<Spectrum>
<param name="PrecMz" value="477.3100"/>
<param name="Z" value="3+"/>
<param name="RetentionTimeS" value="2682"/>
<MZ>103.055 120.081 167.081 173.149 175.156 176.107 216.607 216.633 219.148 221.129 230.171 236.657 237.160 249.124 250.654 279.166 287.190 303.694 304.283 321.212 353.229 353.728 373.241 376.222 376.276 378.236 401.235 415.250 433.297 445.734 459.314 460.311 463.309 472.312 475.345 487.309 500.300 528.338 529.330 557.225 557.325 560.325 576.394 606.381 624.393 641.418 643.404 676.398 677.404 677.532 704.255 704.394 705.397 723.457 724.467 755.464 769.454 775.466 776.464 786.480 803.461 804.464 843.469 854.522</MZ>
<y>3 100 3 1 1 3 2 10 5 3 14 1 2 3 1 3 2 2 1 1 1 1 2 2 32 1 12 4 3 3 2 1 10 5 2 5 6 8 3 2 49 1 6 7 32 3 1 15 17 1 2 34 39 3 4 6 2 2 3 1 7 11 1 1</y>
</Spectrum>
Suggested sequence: [TMT6plex]-GQIINVLSK[TMT6plex]
Match probability: 0.99
PTMs: a TMT 6/10/11-plex tag on the N-terminus and a TMT 6/10/11-plex tag on K9
Error: +0.8 ppm
Source protein: Intersectin-1 (Itsn1, Q9WVE9)
Protein positions: 1171-1179
Species: Rattus norvegicus
Measured neutral mass: 1428.908 Da
Residues whose order the peaks leave open: none
Peak assignments: 230.17 tag ion, 287.19 b1+, 376.28 y1+, 415.25 b2+, 463.31 y2+, 528.34 b3+, 576.39 y3+, 624.39 b4-NH3+, 641.42 b4+, 755.46 b5+, 854.52 b6+
Likely also present: [TMT6plex]-GNVGFVFTK[TMT6plex], charge 3, m/z 476.29; its peaks: 401.24 b2+, 500.30 b3+, 557.33 b4+, 704.39 b5+, 723.46 y4+, 803.46 b6+

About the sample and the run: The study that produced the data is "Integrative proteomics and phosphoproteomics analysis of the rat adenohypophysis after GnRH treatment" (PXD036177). Organism: Rattus norvegicus. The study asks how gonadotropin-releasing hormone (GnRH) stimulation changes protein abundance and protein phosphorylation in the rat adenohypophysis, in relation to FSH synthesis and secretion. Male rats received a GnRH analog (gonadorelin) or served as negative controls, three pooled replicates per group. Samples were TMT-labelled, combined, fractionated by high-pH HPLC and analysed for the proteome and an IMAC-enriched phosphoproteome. Sample conditions: material: adenohypophysis; multiplexed conditions: negative control and GnRH (gonadorelin) treated. Protease for the digest: trypsin. Which instrument and fragmentation? Q Exactive HF and HCD.